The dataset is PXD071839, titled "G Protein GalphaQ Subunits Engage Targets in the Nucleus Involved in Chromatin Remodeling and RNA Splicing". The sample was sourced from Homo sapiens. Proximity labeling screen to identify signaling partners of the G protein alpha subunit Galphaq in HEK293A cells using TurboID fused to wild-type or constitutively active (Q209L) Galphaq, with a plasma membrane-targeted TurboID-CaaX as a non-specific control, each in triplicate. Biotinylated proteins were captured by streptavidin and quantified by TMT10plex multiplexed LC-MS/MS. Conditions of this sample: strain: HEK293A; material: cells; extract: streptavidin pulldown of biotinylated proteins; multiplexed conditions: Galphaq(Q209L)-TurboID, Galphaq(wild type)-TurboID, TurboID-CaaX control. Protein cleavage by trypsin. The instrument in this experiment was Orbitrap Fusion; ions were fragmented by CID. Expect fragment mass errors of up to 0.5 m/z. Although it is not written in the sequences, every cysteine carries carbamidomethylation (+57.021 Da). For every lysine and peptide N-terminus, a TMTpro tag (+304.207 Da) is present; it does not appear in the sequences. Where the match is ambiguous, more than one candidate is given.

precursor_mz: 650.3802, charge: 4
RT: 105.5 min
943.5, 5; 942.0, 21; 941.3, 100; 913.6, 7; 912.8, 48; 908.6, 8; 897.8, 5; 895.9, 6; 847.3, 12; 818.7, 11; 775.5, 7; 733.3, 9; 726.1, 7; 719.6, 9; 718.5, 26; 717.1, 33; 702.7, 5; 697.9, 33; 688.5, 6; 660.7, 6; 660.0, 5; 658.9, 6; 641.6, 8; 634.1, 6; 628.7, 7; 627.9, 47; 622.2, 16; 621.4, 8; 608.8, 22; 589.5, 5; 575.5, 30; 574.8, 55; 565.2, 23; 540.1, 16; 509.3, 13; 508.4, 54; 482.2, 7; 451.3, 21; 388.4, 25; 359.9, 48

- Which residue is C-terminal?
  It is lysine (K).

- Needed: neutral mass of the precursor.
  2597.492 Da, which is the difference m/z − 1.00728 multiplied by 4.

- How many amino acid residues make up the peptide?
  Length: 17 residues.

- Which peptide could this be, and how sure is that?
  SPQVKPASTMGMGPLGK, 99%

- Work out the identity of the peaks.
  359.9 y4++; 388.4 y5++; 451.3 y1; 508.4 y2; 509.3 y2 M+1; 574.8 b5++; 621.4 y3; 658.9 b7++; 702.7 b8++; 718.5 y4; 719.6 y4 M+1; 726.1 y12++; 775.5 y5; 818.7 b10++; 847.3 b11++; 912.8 b12++; 941.3 b13++

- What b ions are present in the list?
  b5, b7, b8, b10, b11, b12 and b13.

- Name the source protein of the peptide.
  Treacle protein (TCOF1, Q13428), residues 503 to 519.